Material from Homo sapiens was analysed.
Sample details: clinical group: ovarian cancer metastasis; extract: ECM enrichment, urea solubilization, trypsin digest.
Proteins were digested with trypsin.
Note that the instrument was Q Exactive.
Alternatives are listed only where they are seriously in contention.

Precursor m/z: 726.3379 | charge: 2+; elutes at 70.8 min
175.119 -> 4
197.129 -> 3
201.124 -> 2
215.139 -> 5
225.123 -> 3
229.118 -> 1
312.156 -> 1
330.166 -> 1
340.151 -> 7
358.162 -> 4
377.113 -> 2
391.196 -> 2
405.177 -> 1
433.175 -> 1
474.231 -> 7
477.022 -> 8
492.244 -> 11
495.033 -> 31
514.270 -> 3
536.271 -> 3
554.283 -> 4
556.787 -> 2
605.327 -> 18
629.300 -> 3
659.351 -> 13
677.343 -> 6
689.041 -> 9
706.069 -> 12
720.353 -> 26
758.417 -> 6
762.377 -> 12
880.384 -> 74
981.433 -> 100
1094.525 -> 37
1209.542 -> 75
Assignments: {"y1": 175.119, "int. LD-28": 201.124, "a2": 215.139, "b2-18": 225.123, "int. LD": 229.118, "a3": 330.166, "b3-18": 340.151, "b3": 358.162, "int. TC[Carbamidomethyl]N[Deamidated]": 377.113, "y3": 391.196, "y4-18": 474.231, "y4": 492.244, "b5-18": 554.283, "y5": 605.327, "y6": 720.353, "y7": 880.384, "y8": 981.433, "y9": 1094.525, "y10": 1209.542}
Peptide call: ELDLTC[Carbamidomethyl]N[Deamidated]ITTDR
Confidence: very high
Molecular formula: C58H98N16O25S
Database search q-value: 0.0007
Protein match: Prostaglandin F2 receptor negative regulator (PTGFRN, Q9P2B2)
Position in protein: 294-305
Precursor neutral mass: 1450.661 Da
Stretches of unproven order: E1-L2, T10-D11